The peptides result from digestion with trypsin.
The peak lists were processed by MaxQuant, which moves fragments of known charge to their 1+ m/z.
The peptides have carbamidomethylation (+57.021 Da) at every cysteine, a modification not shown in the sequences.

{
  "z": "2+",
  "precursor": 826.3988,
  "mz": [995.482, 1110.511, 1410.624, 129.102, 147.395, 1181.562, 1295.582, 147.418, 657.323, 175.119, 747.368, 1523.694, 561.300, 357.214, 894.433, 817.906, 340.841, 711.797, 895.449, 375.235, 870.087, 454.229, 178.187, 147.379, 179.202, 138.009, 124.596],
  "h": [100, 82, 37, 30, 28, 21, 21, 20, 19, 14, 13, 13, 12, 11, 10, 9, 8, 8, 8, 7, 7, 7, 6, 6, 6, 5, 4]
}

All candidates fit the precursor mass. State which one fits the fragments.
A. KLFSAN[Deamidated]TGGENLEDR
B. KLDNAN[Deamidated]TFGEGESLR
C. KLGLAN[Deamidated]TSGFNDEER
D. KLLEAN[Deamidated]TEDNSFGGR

Candidate B: KLDNAN[Deamidated]TFGEGESLR.

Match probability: 0.99
Assigned peaks:
mz,ion
175.12,y1
375.24,y3
561.30,y5
747.37,y7
894.43,y8
995.48,y9
1110.51,y10
1181.56,y11
1295.58,y12
1410.62,y13
1523.69,y14
357.21,b3
657.32,b6
454.23,b4-17